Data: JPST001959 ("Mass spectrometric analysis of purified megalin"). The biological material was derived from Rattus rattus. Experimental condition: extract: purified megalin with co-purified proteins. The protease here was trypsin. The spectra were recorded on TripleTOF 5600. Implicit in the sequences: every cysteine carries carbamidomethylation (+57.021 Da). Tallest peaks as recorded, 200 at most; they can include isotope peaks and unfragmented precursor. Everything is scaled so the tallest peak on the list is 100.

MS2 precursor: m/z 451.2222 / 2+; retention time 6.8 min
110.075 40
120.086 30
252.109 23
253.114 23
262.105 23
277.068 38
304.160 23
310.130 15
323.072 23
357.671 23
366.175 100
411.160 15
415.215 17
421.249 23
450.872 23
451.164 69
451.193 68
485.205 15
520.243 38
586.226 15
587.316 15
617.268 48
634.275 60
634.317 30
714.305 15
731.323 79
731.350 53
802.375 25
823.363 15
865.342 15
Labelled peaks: 252.109 y4-NH3^2, 304.160 y2, 366.175 y6^2, 520.243 y4, 634.275 y5, 714.305 y6-NH3, 731.323 y6, 802.375 y7
Candidate: VAPNSEER (prob. 0.99)
Mods: none
Molecular formula: C36H60N12O15
Theoretical neutral mass: 900.4301 Da
Error: -0.3 ppm
Share of listed intensity explained: 36%
Cleavages seen: 5 of 7
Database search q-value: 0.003
Precursor neutral mass: 900.430 Da
Residues whose order the peaks leave open: S5-E6, E7-R8